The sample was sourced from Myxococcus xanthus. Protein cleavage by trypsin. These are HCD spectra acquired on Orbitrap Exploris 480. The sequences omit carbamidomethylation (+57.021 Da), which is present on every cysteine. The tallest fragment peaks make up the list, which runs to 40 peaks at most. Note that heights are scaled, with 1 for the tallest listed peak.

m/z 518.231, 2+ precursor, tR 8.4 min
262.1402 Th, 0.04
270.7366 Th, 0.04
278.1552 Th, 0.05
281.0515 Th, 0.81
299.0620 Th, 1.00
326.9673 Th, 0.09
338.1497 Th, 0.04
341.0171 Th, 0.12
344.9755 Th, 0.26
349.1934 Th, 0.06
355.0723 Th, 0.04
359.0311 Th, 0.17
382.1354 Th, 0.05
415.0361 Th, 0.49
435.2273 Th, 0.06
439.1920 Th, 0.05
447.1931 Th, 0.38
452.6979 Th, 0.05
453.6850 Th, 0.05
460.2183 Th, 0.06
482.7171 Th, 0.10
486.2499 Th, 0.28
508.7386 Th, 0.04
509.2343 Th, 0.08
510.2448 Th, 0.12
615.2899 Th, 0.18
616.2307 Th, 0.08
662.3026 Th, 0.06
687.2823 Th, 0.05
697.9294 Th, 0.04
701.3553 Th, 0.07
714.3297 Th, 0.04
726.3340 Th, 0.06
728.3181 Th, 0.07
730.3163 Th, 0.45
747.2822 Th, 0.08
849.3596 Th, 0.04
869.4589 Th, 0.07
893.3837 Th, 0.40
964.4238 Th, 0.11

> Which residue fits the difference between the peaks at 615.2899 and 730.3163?
The spacing of 115.0264 matches aspartate (D), whose residue mass is 115.0269.

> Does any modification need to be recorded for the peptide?
None to report.

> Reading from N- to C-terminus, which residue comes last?
Lysine (K)

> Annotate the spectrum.
278.1552: y2, 349.1934: y3, 486.2499: y4, 615.2899: y5, 730.3163: y6, 893.3837: y7, 447.1931: y7 2+, 964.4238: y8, 482.7171: y8 2+, 687.2823: b6, 509.2343: parent-H2O 2+, 338.1497: internal EHA, 382.1354: internal DEH

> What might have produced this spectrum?
AAYDEHAMK
Confidence: 99%

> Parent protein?
adenosine deaminase (BHS09_14630, A0A4Y6AH62), residues 234 to 242.

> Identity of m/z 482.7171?
The peak at m/z 482.7171 belongs to y8 2+, i.e. the last 8 residues (AYDEHAMK), charge 2+.

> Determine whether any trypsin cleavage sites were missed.
Zero.